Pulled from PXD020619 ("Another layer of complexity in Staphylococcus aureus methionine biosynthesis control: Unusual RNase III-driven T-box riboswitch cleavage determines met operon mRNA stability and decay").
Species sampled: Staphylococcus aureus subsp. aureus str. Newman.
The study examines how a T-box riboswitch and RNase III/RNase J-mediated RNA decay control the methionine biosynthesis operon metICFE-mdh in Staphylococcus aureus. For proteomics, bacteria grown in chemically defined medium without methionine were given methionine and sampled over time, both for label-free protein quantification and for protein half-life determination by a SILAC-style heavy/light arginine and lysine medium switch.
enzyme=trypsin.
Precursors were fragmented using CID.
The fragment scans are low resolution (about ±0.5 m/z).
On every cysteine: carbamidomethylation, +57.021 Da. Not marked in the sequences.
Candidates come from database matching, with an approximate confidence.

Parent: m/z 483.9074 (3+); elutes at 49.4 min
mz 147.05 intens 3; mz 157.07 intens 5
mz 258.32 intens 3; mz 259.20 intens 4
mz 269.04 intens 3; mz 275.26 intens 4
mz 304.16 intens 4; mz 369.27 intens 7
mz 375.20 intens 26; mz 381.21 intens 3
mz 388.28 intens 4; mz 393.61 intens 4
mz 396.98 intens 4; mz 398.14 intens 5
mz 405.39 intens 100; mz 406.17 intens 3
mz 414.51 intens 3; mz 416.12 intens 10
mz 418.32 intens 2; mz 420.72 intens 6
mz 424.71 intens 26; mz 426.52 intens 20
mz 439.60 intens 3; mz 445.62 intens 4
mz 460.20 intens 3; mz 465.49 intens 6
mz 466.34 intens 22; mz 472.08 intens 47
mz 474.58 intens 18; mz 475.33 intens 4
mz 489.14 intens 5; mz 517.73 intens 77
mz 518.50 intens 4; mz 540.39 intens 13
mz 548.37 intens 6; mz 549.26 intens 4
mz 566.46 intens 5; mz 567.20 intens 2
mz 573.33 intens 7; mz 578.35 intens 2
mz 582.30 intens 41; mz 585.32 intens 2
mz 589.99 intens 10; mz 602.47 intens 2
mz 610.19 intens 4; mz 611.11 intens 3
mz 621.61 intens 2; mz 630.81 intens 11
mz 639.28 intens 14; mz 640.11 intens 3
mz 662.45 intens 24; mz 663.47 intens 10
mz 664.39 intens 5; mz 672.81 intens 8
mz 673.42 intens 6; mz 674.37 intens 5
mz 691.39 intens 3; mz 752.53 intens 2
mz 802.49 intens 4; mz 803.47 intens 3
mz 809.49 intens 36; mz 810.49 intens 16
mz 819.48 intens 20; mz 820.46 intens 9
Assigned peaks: 259.20 (a3) | 269.04 (b3-H2O) | 369.27 (y3) | 375.20 (y6^2) | 398.14 (b4-H2O) | 416.12 (b4) | 424.71 (y7^2) | 517.73 (y9^2) | 582.30 (y10^2) | 589.99 (b11^2) | 630.81 (y11-NH3^2 or y11-H2O^2) | 639.28 (y11^2)
Likeliest peptide: DGNEGEVPFK(+8)PSR(+10)
ID confidence: high, 99%
Competing matches: -
Mods: a heavy SILAC label on K10 and a heavy SILAC label on R13
Formula: C49[13C]12H94N12[15N]6O22
Theoretical neutral mass: 1448.7015 Da
Bonds covered: 7 of 12
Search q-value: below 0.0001
Protein match: Aconitate hydratase A (acnA, P63433)
Protein positions: 73-85
Protein's organism: Staphylococcus aureus
Precursor neutral mass: 1448.700 Da